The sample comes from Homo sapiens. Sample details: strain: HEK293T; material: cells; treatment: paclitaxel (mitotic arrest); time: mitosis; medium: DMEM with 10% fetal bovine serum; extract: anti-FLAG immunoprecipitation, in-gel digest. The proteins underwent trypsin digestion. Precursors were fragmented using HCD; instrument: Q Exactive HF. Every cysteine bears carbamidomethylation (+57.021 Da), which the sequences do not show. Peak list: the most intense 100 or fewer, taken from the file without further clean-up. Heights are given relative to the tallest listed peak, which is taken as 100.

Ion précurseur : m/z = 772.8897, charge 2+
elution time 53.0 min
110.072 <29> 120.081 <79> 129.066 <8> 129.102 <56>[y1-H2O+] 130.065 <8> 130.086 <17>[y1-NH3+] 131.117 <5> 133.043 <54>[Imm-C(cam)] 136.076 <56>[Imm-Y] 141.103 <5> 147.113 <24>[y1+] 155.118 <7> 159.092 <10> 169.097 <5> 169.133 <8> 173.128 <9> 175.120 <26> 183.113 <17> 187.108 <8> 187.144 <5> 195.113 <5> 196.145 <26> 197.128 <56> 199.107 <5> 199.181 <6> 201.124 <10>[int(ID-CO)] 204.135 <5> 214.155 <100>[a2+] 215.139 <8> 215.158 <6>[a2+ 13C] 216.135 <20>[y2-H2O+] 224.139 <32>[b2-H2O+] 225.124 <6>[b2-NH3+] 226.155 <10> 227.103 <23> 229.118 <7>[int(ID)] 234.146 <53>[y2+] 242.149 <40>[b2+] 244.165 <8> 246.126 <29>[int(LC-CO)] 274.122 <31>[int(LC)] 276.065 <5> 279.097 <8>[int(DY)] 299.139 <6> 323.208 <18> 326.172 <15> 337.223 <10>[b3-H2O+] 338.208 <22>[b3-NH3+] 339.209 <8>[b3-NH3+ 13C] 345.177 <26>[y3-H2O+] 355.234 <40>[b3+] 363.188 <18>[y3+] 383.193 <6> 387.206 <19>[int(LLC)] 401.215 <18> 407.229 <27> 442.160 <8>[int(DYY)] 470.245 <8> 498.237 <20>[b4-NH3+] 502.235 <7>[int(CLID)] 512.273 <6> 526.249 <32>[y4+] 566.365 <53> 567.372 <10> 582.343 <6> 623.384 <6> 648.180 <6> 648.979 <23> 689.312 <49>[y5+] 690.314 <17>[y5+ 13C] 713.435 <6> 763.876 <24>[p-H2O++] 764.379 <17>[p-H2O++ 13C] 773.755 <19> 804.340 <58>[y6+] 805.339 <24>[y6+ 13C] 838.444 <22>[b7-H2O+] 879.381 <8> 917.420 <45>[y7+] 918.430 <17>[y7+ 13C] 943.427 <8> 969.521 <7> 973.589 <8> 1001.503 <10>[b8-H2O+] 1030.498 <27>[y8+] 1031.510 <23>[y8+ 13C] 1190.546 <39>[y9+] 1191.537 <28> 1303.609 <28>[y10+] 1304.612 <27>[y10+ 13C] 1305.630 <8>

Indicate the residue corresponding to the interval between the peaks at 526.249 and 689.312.
The peaks are 163.063 apart, matching tyrosine (Y) with residue mass 163.063.

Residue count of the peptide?
It contains 12 residues.

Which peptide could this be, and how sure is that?
* QLLCLIDYYESK (99%)

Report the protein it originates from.
Centrosomal protein of 70 kDa (CEP70, Q8NHQ1), residues 212 to 223.

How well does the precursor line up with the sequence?
The theoretical m/z is 772.8869, which gives an error of +3.6 ppm.

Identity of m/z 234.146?
The signal at m/z 234.146 corresponds to y2+, namely the last 2 residues (SK), charge 1+.